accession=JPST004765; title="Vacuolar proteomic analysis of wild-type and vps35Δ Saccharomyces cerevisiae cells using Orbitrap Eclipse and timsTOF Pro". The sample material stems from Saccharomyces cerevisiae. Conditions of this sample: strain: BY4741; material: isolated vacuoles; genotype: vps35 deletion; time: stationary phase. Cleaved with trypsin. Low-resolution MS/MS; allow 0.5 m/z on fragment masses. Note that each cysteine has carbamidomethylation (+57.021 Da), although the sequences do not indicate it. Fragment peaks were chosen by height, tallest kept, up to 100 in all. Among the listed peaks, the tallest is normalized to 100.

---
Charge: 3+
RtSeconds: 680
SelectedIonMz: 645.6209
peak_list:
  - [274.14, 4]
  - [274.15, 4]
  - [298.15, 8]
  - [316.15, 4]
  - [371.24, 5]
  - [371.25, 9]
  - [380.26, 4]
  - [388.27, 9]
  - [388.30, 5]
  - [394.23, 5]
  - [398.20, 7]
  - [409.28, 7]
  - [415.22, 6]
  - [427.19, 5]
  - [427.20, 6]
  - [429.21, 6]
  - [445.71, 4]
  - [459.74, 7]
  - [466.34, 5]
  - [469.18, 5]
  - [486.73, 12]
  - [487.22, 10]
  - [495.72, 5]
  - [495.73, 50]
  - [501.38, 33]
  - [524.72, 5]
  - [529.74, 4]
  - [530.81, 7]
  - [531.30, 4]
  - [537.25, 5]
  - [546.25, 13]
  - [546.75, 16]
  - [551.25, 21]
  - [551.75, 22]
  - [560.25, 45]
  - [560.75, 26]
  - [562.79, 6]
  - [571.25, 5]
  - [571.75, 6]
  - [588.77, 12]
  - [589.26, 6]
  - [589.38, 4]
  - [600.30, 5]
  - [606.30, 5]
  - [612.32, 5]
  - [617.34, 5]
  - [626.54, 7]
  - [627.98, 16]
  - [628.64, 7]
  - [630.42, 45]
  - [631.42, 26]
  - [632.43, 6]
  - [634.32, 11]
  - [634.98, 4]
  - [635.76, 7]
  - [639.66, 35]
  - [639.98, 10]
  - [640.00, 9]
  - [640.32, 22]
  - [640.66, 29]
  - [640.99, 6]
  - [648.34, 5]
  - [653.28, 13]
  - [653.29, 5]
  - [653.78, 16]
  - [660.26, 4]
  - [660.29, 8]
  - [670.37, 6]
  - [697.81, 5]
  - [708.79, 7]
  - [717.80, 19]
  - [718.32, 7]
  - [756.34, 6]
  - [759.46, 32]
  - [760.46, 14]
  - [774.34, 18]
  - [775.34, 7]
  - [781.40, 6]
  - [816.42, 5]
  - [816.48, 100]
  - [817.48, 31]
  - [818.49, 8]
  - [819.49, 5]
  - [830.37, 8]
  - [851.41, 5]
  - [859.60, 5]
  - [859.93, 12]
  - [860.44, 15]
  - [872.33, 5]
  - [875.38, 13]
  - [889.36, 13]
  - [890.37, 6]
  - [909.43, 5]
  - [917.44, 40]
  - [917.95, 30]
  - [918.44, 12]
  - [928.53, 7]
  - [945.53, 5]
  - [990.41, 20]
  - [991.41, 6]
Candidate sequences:
- TN[+0.9840]GTRDDNDEGEELQLK - 0.80
- TNGTRDDN[+0.9840]DEGEELQLK - 0.15
These differ only in where the modification sits.
Organism: Saccharomyces cerevisiae
Measured neutral mass: 1933.841 Da
Assignments for the first candidate:
274.14	b3+
371.25	y3-NH3+
388.27	y3+
486.73	b9-H2O++
495.73	b9++
501.38	y4+
530.81	y9++
531.30	b5+
551.25	b10-H2O++
560.25	b10++
588.77	b11++
630.42	y5+
639.66	p-H2O+++
653.28	b12++
717.80	b13++
759.46	y6+
760.46	y6+ M+1
774.34	b14++
816.48	y7+
817.48	y7+ M+1
859.93	y15++
875.38	b8+
917.44	y16++
945.53	y8+
990.41	b9+
991.41	b9+ M+1